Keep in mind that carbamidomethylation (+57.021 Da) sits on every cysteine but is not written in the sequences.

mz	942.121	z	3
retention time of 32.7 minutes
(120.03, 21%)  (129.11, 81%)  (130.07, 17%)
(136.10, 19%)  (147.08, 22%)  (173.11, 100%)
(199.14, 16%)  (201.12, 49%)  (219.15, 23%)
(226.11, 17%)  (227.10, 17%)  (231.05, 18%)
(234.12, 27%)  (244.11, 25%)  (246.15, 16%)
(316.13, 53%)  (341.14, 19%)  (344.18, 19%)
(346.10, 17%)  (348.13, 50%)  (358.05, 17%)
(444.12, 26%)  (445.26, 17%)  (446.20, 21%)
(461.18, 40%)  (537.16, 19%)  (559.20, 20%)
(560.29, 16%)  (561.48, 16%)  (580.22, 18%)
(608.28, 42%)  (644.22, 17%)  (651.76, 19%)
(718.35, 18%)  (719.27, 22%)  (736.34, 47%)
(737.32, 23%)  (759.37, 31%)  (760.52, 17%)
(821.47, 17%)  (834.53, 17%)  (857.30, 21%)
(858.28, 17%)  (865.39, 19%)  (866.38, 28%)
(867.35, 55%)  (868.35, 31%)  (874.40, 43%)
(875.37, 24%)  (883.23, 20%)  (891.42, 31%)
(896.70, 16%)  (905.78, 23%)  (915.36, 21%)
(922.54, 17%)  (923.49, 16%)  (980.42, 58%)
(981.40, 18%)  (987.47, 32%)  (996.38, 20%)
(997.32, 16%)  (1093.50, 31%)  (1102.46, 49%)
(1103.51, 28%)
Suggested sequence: NDKPGPNSQTTM(ox)VSEEIIMQFLNSK
Confidence: 0.98
PTMs: oxidation on M12
Molecular formula: C119H194N32O43S2
Bond coverage: 11 of 24
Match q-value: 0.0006
Protein: Eukaryotic translation initiation factor 3 subunit G-1 (eIF3g1, Q9W4X7)
Protein positions: 79-103
Taxon: Drosophila melanogaster
Order taken from the database: N1-K3, P4-M12, V13-E16
Annotated peaks:
(120.03, 21%)(imm F)  (129.11, 81%)(y1-H2O)  (130.07, 17%)(none)
(136.10, 19%)(none)  (147.08, 22%)(y1)  (173.11, 100%)(none)
(199.14, 16%)(none)  (201.12, 49%)(none)  (219.15, 23%)(none)
(226.11, 17%)(none)  (227.10, 17%)(none)  (231.05, 18%)(y4++)
(234.12, 27%)(y2)  (244.11, 25%)(none)  (246.15, 16%)(none)
(316.13, 53%)(none)  (341.14, 19%)(none)  (344.18, 19%)(none)
(346.10, 17%)(none)  (348.13, 50%)(y3)  (358.05, 17%)(b3)
(444.12, 26%)(none)  (445.26, 17%)(none)  (446.20, 21%)(none)
(461.18, 40%)(y4)  (537.16, 19%)(none)  (559.20, 20%)(none)
(560.29, 16%)(none)  (561.48, 16%)(none)  (580.22, 18%)(none)
(608.28, 42%)(y5)  (644.22, 17%)(b12++)  (651.76, 19%)(none)
(718.35, 18%)(y6-H2O)  (719.27, 22%)(y6-NH3)  (736.34, 47%)(y6)
(737.32, 23%)(none)  (759.37, 31%)(none)  (760.52, 17%)(none)
(821.47, 17%)(none)  (834.53, 17%)(none)  (857.30, 21%)(b16-H2O++)
(858.28, 17%)(none)  (865.39, 19%)(none)  (866.38, 28%)(b16++)
(867.35, 55%)(y7)  (868.35, 31%)(y7 isotope)  (874.40, 43%)(none)
(875.37, 24%)(none)  (883.23, 20%)(none)  (891.42, 31%)(none)
(896.70, 16%)(none)  (905.78, 23%)(none)  (915.36, 21%)(none)
(922.54, 17%)(none)  (923.49, 16%)(none)  (980.42, 58%)(y8)
(981.40, 18%)(y8 isotope)  (987.47, 32%)(none)  (996.38, 20%)(none)
(997.32, 16%)(none)  (1093.50, 31%)(y9)  (1102.46, 49%)(none)
(1103.51, 28%)(none)

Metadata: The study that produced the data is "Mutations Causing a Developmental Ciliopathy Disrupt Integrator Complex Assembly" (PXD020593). Organisms in this study: Drosophila melanogaster and Homo sapiens. Recorded for this sample: strain: S2. Proteolysis was carried out with trypsin. For these measurements the instrument was Orbitrap Fusion. Fragment tolerance: 0.5 m/z.